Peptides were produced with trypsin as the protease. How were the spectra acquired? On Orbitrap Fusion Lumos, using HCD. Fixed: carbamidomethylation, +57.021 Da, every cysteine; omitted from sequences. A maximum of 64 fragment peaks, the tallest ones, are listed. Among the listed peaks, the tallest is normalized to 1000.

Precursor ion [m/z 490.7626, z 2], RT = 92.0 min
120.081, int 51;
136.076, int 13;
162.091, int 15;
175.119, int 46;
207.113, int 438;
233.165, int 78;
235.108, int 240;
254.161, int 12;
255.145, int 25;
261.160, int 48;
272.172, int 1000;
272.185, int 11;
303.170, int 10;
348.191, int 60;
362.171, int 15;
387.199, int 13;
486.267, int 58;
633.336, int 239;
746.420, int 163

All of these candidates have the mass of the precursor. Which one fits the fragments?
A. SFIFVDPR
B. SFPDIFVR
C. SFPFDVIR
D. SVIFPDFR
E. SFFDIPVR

SFIFVDPR, listed as A.

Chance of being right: 0.99
Annotation:
120.081	imm. F
175.119	y1+
207.113	a2+
233.165	internal FI-CO
235.108	b2+
254.161	y2-H2O+
255.145	y2-NH3+
261.160	internal FI
272.172	y2+
348.191	b3+
362.171	internal FVD
387.199	y3+
486.267	y4+
633.336	y5+
746.420	y6+